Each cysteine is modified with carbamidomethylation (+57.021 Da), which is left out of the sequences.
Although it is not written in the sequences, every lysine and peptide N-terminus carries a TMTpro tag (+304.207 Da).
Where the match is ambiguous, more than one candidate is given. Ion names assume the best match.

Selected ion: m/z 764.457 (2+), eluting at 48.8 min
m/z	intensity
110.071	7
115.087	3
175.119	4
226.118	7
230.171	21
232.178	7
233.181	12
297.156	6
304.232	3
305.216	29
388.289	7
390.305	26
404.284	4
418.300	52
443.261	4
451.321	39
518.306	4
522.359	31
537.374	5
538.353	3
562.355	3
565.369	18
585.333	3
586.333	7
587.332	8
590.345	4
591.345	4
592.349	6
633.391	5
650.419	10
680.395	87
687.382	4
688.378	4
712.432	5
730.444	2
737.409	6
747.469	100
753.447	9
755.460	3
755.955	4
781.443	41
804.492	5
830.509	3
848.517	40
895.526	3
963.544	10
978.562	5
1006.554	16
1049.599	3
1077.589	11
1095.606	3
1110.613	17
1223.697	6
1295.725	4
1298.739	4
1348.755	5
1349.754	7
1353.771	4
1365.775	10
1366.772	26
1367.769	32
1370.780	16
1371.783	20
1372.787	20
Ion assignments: 226.12 -> int. PQ, 297.16 -> int. PQA, 305.22 -> intact tag, 390.31 -> a1, 418.30 -> b1, 451.32 -> y1, 522.36 -> y2, 537.37 -> a2, 565.37 -> b2, 633.39 -> y3-NH3, 650.42 -> y3, 680.40 -> b3, 730.44 -> y4-NH3, 747.47 -> y4, 753.45 -> a4, 781.44 -> b4, 830.51 -> y5-H2O, 848.52 -> y5, 963.54 -> y6, 978.56 -> a6, 1006.55 -> b6, 1049.60 -> a7, 1077.59 -> b7, 1110.61 -> y7
Ranking:
- LFDTPQAK, very high, 99%
Modifications: only the fixed ones
Formula: C58[13C]14H116N12[15N]4O19
Backbone bonds with an ion: 7 of 7
From protein: TLC domain-containing protein 3A (TLCD3A, Q8TBR7)
Residues: 247-254
Organism: Homo sapiens
Observed mass: 1526.899 Da
Order not fixed by the main ion series: none

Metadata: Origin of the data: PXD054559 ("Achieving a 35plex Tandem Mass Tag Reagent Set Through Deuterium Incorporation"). Origin (species): Homo sapiens. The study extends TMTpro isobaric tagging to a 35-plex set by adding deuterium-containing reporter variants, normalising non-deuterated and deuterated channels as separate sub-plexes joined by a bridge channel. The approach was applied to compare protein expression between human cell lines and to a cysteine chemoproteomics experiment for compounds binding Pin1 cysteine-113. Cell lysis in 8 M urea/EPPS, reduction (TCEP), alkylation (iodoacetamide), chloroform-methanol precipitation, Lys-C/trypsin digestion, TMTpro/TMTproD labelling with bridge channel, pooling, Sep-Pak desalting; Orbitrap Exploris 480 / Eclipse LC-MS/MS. Experimental condition: material: cells. The proteins had been digested by trypsin. Method used for fragmentation: HCD.